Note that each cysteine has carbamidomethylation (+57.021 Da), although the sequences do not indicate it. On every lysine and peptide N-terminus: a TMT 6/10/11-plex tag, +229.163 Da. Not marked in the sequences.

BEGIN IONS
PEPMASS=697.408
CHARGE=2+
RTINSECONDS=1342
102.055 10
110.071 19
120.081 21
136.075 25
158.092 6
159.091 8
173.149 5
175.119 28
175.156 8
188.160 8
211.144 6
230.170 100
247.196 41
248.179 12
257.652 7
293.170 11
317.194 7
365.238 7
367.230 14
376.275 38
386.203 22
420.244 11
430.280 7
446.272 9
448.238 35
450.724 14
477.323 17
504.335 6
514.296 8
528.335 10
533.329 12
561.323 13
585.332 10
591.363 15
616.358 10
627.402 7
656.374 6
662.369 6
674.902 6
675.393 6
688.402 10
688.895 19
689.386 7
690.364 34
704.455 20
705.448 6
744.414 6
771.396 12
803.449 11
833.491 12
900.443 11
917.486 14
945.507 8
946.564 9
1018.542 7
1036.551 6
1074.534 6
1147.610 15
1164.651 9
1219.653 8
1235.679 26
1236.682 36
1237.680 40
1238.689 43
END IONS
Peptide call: W[Dioxidation]LELNTK
Estimated probability: 0.90
Explained intensity: 41%
Bond coverage: 6 of 6
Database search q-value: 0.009
From protein: Ferredoxin (D0Y83_02865, A0A222ERF9)
Residues: 66-72
Species: Qipengyuania flava
Measured neutral mass: 1392.801 Da
Interpreted peaks:
230.170	intact tag
376.275	y1
448.238	b1
690.364	b3
704.455	y4
688.895	prec-NH3 2+
477.323	y2
591.363	y3
917.486	b5
561.323	b2
533.329	a2
833.491	y5
803.449	b4
420.244	a1
102.055	imm. E
688.402	prec-H2O 2+
946.564	y6
159.091	imm. W
1018.542	b6
662.369	a3

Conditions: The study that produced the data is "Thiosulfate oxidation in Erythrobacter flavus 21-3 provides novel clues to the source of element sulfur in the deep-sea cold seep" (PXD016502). In terms of species, the sample is from Qipengyuania flava. Proteolysis: trypsin. Fragmentation by HCD; spectra measured on Q Exactive Plus.